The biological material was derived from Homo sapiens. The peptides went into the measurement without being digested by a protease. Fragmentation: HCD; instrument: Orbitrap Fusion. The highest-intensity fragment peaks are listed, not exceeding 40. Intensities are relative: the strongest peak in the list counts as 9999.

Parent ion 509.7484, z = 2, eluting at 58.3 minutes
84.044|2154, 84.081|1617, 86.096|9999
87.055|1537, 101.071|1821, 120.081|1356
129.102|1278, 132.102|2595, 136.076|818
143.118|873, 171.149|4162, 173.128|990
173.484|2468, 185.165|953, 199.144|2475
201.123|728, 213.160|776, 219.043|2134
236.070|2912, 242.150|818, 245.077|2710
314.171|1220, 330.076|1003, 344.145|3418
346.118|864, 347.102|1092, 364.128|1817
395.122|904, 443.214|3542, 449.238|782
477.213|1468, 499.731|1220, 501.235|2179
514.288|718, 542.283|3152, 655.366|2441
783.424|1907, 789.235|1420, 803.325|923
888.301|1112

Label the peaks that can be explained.
236.070  y2 +NC
364.128  y3 +Q
477.213  y4 +I
199.144  b2 +VV
314.171  b3 +D
443.214  b4 +E
542.283  b5 +V
655.366  b6 +I
783.424  b7 +Q
219.043  y2-NH3
346.118  y3-H2O
347.102  y3-NH3
803.325  y7-NH3
171.149  a2
514.288  a5
501.235  precursor-NH3^2
185.165  int(VI-CO)
213.160  int(VI)
242.150  int(IQ)
245.077  int(DE)
344.145  int(VDE)
84.044  Imm-E-H2O
86.096  Imm-L/I
87.055  Imm-N
101.071  Imm-Q

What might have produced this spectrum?
1. VVDEVIQNC - 0.99

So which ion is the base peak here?
The annotation at m/z 86.096 is Imm-L/I, which stands for the immonium ion of leucine or isoleucine.